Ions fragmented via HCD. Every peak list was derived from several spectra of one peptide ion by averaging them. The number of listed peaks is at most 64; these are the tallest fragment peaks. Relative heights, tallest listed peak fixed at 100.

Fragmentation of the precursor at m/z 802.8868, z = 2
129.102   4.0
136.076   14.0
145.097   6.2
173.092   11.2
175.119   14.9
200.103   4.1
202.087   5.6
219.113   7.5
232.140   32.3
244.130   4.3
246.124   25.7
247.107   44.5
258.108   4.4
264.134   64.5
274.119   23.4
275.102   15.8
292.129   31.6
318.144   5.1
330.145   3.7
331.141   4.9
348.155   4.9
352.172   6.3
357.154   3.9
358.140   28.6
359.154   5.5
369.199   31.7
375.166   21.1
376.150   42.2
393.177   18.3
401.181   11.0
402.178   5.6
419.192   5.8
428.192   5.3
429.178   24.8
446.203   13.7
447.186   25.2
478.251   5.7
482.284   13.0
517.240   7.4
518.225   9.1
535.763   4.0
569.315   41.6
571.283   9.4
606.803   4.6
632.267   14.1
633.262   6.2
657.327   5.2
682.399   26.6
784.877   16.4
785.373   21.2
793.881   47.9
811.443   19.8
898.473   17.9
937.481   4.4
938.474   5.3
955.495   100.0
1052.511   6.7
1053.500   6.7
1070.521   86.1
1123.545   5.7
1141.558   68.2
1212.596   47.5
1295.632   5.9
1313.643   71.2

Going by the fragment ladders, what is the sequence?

For the precursor at m/z 802.8868 in charge state 2+, the neutral mass is 1603.759 Da.

y series (read from the C-terminus; start 19.018, water plus a proton):
y1 175.119: +156.101 = R
y2 232.140: +57.021 = G
y3 369.199: +137.059 = H
y4 482.284: +113.085 = L/I
y5 569.315: +87.031 = S
y6 682.399: +113.084 = L/I
y7 811.443: +129.044 = E
y8 898.473: +87.030 = S
y9 955.495: +57.022 = G
y10 1070.521: +115.026 = D
y11 1141.558: +71.037 = A
y12 1212.596: +71.038 = A
y13 1313.643: +101.047 = T
Mass difference, last y ion to MH+: 291.12 = a gap, perhaps Q + Y

b ions: N-terminus first, starting mass one proton (1.007):
b2 292.129: +291.122 = a gap, perhaps Q + Y
b3 393.177: +101.048 = T

Result: [291.122 Da]TAADGSELSLHGR, incomplete where a mass is shown. Read L as L or I.

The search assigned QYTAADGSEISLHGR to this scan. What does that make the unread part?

291.122: QY, 291.122 by calculation
The peptide's calculated mass is 1603.759 Da.

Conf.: 99%
Labelled peaks: y1 = 175.12; y2 = 232.14; y3 = 369.20; y4 = 482.28; y5 = 569.32; y6 = 682.40; y7 = 811.44; y8 = 898.47; y9 = 955.50; y9^2 = 478.25; y10 = 1070.52; y10^2 = 535.76; y11 = 1141.56; y11^2 = 571.28; y12 = 1212.60; y12^2 = 606.80; y13 = 1313.64; y13^2 = 657.33; b2 = 292.13; b3 = 393.18; y3-17 = 352.17; y9-18 = 937.48; y9-17 = 938.47; y10-18 = 1052.51; y10-17 = 1053.50; y11-18 = 1123.55; y13-18 = 1295.63; b2-18 = 274.12; b2-17 = 275.10; b3-18 = 375.17; b3-17 = 376.15; b4-18 = 446.20; b4-17 = 447.19; b5-18 = 517.24; b5-17 = 518.23; b6-18 = 632.27; a2 = 264.13; parent-18^2 = 793.88; internal-TA-28 = 145.10; internal-TA = 173.09; internal-TAA = 244.13; internal-AAD = 258.11; internal-TAAD = 359.15; imm. Y = 136.08; b6-18 isotope = 633.26